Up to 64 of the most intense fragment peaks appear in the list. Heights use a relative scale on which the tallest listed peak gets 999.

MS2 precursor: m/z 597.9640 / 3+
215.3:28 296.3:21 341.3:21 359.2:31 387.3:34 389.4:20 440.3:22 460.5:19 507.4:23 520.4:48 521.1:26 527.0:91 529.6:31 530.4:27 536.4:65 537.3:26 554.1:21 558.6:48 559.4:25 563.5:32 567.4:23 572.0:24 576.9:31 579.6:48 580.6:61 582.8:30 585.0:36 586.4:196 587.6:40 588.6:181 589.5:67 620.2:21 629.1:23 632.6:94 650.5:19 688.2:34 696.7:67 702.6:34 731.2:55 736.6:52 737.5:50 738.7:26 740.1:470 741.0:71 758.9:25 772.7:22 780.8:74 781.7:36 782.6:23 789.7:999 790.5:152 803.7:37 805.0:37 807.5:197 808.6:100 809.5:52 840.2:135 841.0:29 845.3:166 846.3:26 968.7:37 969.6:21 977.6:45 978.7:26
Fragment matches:
  632.6 y11^2
  740.1 y13^2
  789.7 y14^2
  527.0 y14^3
  840.2 y15^2
  215.3 b2
Sequences that fit:
1. LTVSQFGHGQSNPTYR	99%
Calculated mass: 1790.8700 Da; Share of listed intensity explained: 39%; Observed mass: 1790.870 Da

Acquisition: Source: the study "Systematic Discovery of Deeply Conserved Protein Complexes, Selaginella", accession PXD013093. The specimen is from Selaginella moellendorffii. Sample conditions: run type: fraction series; material: green tissue; extract: native protein extract, size exclusion chromatography; fraction: SEC fraction 12. Proteins were subjected to digestion with trypsin. Acquisition was done on Orbitrap Fusion Lumos. Fragment masses are of low resolution, good to about 0.5 m/z.